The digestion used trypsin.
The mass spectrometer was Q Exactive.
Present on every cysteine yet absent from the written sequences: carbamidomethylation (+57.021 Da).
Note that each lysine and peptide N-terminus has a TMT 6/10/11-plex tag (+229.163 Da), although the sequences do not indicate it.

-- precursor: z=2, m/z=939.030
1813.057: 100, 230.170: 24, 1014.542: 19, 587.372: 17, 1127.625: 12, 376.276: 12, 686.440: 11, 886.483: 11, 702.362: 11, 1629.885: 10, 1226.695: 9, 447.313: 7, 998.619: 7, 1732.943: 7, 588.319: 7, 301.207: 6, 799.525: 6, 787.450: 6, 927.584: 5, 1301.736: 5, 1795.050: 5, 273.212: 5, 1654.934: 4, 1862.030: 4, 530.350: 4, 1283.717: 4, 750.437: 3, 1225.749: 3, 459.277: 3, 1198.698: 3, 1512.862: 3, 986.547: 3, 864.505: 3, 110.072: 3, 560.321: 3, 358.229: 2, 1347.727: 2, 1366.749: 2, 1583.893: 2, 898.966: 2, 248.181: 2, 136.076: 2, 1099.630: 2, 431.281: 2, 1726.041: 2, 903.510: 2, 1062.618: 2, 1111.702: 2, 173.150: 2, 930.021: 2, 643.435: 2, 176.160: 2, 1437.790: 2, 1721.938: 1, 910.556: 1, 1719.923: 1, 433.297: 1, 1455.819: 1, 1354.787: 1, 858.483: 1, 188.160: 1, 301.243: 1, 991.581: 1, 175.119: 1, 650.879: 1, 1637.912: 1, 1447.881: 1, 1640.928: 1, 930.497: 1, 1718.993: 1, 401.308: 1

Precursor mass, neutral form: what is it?
Taking the proton mass 1.00728 off the m/z and then multiplying by 2 gives 1876.045 Da.

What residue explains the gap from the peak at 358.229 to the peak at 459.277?
Peak-to-peak difference 101.048; matches threonine (T), residue mass 101.048.

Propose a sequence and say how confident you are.
- AGTENLAQIVGM[+15.9949]AK: 99%

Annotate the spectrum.
376.276 = y1 +K, 447.313 = y2 +A, 750.437 = y5 +VGM[+15.9949], 991.581 = y7 +QI, 1062.618 = y8 +A, 301.207 = b1 +A, 358.229 = b2 +G, 459.277 = b3 +T, 588.319 = b4 +E, 702.362 = b5 +N, 886.483 = b7 +LA, 1014.542 = b8 +Q, 1127.625 = b9 +I, 1226.695 = b10 +V, 1283.717 = b11 +G, 530.350 = y3-CH4SO, 587.372 = y4-CH4SO, 686.440 = y5-CH4SO, 799.525 = y6-CH4SO, 927.584 = y7-CH4SO, 998.619 = y8-CH4SO, 1111.702 = y9-CH4SO, 1225.749 = y10-CH4SO, 1354.787 = y11-CH4SO, 1512.862 = y13-CH4SO, 1366.749 = b12-CH4SO, 1437.790 = b13-CH4SO, 273.212 = a1, 431.281 = a3, 560.321 = a4, 858.483 = a7, 986.547 = a8, 1099.630 = a9, 1198.698 = a10, 930.021 = precursor-H2O^2+, 230.170 = cleaved tag

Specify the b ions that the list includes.
b1, b2, b3, b4, b5, b7, b8, b9, b10 and b11.